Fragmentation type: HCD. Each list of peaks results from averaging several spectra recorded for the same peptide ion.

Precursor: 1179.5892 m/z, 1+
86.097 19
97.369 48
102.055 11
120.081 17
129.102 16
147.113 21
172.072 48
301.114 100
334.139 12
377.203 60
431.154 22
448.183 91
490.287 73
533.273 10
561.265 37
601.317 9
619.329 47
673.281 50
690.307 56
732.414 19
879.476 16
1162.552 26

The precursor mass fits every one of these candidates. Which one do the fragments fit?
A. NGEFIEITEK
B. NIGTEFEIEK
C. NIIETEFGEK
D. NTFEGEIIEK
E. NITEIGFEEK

Chosen: A (NGEFIEITEK).

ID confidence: 0.99
Annotation: 86.10 is imm(L/I), 102.06 is imm(E), 120.08 is imm(F), 129.10 is y1-H2O, 147.11 is y1, 172.07 is b2, 301.11 is b3, 334.14 is internal GEF, 377.20 is y3, 448.18 is b4, 490.29 is y4, 533.27 is a5, 561.27 is b5, 601.32 is y5-H2O, 619.33 is y5, 673.28 is b6-NH3, 690.31 is b6, 732.41 is y6, 879.48 is y7, 1162.55 is precursor-NH3